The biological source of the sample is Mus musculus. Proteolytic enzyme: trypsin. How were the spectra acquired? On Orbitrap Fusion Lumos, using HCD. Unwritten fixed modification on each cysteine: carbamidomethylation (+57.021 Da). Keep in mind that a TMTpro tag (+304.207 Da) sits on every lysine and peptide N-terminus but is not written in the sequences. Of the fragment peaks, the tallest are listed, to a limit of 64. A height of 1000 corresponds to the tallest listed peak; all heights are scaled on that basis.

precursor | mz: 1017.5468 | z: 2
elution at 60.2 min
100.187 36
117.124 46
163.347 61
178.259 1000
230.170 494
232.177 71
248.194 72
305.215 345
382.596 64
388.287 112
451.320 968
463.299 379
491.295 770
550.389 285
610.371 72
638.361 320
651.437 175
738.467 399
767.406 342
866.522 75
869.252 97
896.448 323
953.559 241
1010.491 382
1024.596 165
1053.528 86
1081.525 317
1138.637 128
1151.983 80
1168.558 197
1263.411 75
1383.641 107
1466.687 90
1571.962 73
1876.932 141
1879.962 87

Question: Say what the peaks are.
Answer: {"305.215": "whole tag", "451.320": "y1", "463.299": "a1", "491.295": "b1", "550.389": "y2", "610.371": "a2", "638.361": "b2", "651.437": "y3", "738.467": "y4", "767.406": "b3", "866.522": "y5", "896.448": "b4", "953.559": "y6", "1010.491": "b5", "1024.596": "y7", "1053.528": "a6", "1081.525": "b6", "1138.637": "y8", "1168.558": "b7", "1383.641": "b9", "1466.687": "b10-H2O"}

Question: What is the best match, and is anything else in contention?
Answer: WFEENASQSTVK
ID confidence: 0.99

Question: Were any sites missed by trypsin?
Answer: No site was missed.

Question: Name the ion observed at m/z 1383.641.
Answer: m/z 1383.641 corresponds to b9, i.e. the first 9 residues (WFEENASQS), charge 1+.

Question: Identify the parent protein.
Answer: Interleukin enhancer-binding factor 2 (Ilf2, Q9CXY6), residues 210 to 221.

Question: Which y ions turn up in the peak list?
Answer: y1, y2, y3, y4, y5, y6, y7 and y8.